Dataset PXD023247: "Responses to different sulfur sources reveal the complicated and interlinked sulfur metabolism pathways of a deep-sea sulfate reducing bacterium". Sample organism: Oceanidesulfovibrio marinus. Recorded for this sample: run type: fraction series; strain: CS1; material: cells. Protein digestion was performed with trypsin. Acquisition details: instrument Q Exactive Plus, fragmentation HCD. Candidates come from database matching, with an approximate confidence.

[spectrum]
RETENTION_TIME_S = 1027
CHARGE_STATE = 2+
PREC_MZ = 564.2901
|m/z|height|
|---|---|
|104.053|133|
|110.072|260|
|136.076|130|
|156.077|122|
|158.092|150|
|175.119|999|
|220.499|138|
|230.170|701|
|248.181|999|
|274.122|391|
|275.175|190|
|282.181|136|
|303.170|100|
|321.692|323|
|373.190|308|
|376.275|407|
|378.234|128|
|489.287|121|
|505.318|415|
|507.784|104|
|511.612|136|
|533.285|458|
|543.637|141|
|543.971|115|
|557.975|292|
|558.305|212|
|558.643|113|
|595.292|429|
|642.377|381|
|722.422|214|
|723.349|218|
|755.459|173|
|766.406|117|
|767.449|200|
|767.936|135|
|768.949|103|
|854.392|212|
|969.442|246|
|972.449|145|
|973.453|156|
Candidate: (tmt)-YSDQMVR
Confidence in the match: 95%
Close rivals: none found
Calculated mass: 1126.5644 Da | Precursor mass error: +1.1 ppm | Share of listed intensity explained: 33% | Measured neutral mass: 1126.566 Da
Annotated peaks:
- 175.119: y1
- 230.170: tag ion
- 533.285: y4
- 595.292: b3
- 723.349: b4
- 854.392: b5
- 158.092: y1-NH3
- 104.053: Imm-M
- 136.076: Imm-Y